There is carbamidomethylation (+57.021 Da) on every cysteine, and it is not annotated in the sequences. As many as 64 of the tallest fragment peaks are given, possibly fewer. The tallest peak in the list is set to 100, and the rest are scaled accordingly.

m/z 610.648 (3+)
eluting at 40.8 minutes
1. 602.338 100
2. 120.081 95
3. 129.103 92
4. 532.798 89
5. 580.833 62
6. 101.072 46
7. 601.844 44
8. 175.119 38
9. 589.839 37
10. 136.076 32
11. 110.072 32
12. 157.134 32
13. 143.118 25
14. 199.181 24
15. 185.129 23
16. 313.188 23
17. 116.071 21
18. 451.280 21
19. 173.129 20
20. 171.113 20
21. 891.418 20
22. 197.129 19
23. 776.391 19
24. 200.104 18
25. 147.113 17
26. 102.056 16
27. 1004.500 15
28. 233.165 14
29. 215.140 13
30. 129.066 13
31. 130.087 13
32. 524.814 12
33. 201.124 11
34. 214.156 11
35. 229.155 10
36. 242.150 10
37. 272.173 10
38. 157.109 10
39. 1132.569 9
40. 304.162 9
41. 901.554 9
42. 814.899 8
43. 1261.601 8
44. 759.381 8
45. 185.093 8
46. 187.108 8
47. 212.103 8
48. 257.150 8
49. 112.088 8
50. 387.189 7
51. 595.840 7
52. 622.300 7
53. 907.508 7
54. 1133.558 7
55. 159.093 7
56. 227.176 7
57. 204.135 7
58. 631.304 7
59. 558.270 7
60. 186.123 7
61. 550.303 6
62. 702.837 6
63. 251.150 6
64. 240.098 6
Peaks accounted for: imm(Q) at 101.072; imm(E) at 102.056; imm(R-NH3) at 112.088; y1-H2O at 157.109; a2 at 157.134; y1 at 175.119; b2 at 185.129; y2 at 304.162; b3 at 313.188; y9-NH3^2 at 558.270; y10-H2O^2 at 622.300; y10^2 at 631.304; y11^2 at 702.837; y12^2 at 759.381; y6 at 776.391; y13-NH3^2 at 814.899; y7 at 891.418; y8 at 1004.500; y9 at 1132.569; y10 at 1261.601
Leading candidate: IAQLE(+14.02)EQLDNETKER (probable)
Modifications: methylation on E5 | Chemical formula: C76H128N22O30 | Intensity explained: 24% | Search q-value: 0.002 | Precursor neutral mass: 1828.922 Da

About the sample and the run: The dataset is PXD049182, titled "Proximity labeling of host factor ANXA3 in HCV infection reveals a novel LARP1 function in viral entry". The sample: organism: Homo sapiens; hepatitis C virus; strain: Huh7.5; material: cell lysate streptavidin pull-down; extract: biotinylated proteins, streptavidin enrichment, in-gel trypsin digest. Protease for the digest: trypsin. Spectra were recorded on Q Exactive using HCD fragmentation.